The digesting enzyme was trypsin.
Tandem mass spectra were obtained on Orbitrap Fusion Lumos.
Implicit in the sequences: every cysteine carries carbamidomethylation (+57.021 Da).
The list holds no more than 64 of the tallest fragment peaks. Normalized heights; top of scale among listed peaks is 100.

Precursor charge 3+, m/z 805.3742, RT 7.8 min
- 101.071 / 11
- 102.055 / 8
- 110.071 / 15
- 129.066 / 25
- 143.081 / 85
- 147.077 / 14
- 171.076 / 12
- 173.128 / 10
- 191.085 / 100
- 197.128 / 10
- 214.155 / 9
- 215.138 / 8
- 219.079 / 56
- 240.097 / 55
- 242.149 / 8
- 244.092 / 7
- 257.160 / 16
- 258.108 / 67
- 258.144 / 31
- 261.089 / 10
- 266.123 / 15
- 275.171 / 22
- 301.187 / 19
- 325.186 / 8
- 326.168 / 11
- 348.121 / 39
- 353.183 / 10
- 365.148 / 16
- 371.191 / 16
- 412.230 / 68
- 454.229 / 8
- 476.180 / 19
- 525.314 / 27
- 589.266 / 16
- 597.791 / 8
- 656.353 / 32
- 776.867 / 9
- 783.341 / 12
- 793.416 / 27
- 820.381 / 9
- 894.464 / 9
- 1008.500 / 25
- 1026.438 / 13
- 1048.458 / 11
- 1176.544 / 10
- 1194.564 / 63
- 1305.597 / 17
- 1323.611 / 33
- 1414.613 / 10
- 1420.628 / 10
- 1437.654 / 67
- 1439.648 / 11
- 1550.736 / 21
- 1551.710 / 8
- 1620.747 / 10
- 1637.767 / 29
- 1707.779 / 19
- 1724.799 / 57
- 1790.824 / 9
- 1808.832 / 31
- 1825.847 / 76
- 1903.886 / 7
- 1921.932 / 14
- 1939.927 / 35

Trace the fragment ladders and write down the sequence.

The precursor has m/z 805.3742 and charge 3+, which gives a neutral mass of 2413.101 Da.

y-ion ladder, read starting at the C-terminus, from H2O plus a proton (19.018):
y2 275.171: +256.153 = possibly K + Q (order not shown)
y3 412.230: +137.059 = H
y4 525.314: +113.084 = L/I
y5 656.353: +131.039 = M
y6 793.416: +137.063 = H
y7 894.464: +101.048 = T
y8 1008.500: +114.036 = N
y? 1194.564: +186.064 = possibly W, or A + D, or E + G (order not shown)
y? 1323.611: +129.047 = E
y? 1437.654: +114.043 = N
y? 1550.736: +113.082 = L/I
y? 1637.767: +87.031 = S
y? 1724.799: +87.032 = S
y? 1825.847: +101.048 = T
From the last y ion to the whole peptide (MH+): 588.26 = a gap, left open

b ladder from the N-terminus, baseline proton = 1.007:
b2 219.079: +218.072 = possibly A + M(+15.99), or M + S (order not shown)
b3 348.121: +129.042 = E
b4 476.180: +128.059 = Q
b5 589.266: +113.086 = L/I

What the steps support is <218.072>EQLTSSLNE<186.064>NTHMLH<256.153>; they leave the rest open. L stands for leucine or isoleucine, which have the same mass.

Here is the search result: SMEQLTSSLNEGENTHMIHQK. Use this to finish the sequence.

- SM: calculated 218.073, observed 218.072
- GE: calculated 186.064, observed 186.064
- QK: calculated 256.154, observed 256.153
Calculated mass 2413.100 Da; observed 2413.101 Da.

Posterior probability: 0.99
Ions assigned:
  275.171 y2 +QK
  412.230 y3 +H
  525.314 y4 +I
  656.353 y5 +M
  793.416 y6 +H
  894.464 y7 +T
  1008.500 y8 +N
  1194.564 y10 +GE
  597.791 y10(2+)
  1323.611 y11 +E
  1437.654 y12 +N
  1550.736 y13 +L
  1637.767 y14 +S
  1724.799 y15 +S
  1825.847 y16 +T
  219.079 b2 +SM
  348.121 b3 +E
  476.180 b4 +Q
  589.266 b5 +L
  257.160 y2-H2O
  258.144 y2-NH3
  1305.597 y11-H2O
  1420.628 y12-NH3
  1620.747 y14-NH3
  1707.779 y15-NH3
  1808.832 y16-NH3
  191.085 a2
  197.128 int. LT-H2O
  214.155 int. QL-CO
  215.138 int. LT
  240.097 int. EQ-H2O
  242.149 int. QL
  244.092 int. NE
  258.108 int. EQ
  261.089 int. ME
  266.123 int. HQ
  353.183 int. EQL-H2O
  371.191 int. EQL
  101.071 imm Q
  102.055 imm E
  110.071 imm H